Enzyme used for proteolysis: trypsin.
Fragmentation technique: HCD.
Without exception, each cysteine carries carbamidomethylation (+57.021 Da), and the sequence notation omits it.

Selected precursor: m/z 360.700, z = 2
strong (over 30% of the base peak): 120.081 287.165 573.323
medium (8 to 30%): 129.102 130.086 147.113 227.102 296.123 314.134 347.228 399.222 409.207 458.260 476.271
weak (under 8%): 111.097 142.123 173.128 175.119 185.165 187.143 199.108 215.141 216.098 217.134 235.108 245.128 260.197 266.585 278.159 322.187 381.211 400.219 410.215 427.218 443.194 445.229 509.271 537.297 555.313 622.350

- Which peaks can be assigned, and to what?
  y1 +K at 147.11 | y2 +I at 260.20 | y3 +S at 347.23 | y4 +E at 476.27 | y5 +P at 573.32 | y5++ at 287.17 | b2 +FP at 245.13 | y1-H2O at 129.10 | y1-NH3 at 130.09 | y4-H2O at 458.26 | y5-H2O at 555.31 | y5-H2O++ at 278.16 | b4-H2O at 443.19 | a2 at 217.13 | PE-CO internal at 199.11 | PE internal at 227.10 | PES-H2O internal at 296.12 | PES internal at 314.13 | PESI internal at 427.22 | imm. F at 120.08

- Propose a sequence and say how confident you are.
  FPESIK (98%)

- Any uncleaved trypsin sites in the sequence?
  No missed cleavages.

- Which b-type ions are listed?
  b2.

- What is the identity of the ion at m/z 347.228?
  m/z 347.228: y3, the last 3 residues (SIK), charge 1+.